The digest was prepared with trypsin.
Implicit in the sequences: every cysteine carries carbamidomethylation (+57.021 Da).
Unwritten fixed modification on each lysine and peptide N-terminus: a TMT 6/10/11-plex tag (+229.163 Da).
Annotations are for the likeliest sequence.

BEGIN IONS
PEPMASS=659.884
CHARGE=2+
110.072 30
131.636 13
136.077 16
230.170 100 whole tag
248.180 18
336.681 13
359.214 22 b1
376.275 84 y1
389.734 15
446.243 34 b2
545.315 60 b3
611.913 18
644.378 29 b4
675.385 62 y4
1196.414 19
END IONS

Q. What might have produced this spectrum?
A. ESVVPSDK [confident]

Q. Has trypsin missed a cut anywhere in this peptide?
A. There are none.

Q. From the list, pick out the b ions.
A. b1, b2, b3 and b4.